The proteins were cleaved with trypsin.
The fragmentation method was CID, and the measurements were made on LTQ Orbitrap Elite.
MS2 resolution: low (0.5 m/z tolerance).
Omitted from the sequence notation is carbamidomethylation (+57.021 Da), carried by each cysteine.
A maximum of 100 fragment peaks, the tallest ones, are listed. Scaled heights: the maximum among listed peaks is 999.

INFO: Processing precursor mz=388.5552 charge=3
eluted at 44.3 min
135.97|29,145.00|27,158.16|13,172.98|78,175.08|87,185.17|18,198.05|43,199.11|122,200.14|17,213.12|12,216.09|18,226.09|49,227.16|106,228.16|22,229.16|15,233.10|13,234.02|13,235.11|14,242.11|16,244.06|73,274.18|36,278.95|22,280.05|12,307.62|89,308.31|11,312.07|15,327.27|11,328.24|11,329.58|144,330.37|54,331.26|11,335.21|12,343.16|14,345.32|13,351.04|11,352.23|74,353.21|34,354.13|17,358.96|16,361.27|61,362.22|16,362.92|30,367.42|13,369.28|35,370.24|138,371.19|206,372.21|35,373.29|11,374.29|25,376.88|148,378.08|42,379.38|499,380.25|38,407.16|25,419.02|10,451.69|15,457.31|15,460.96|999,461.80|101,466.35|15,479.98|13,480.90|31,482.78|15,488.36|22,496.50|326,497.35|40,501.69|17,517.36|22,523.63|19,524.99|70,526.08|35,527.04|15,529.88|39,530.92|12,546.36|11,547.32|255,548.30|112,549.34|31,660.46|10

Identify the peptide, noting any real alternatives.
DGAYVTLRLR
Certainty: 0.99
Alternatives: none found

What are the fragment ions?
{"immonium Y": 135.97, "b(2)+": 172.98, "y(1)+": 175.08, "b(3)-H2O+": 226.09, "b(3)+": 244.06, "y(7)+++": 307.62, "y(5)++": 329.58, "y(6)-H2O++": 370.24, "y(6)++": 379.38, "b(4)+": 407.16, "y(7)++": 460.96, "y(8)++": 496.50, "y(9)++": 524.99}

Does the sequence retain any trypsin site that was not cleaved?
Yes; the enzyme missed 1, after R8.

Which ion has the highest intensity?
m/z 460.96, ion y(7)++, the last 7 residues (YVTLRLR), charge 2+.

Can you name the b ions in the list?
b2, b3 and b4.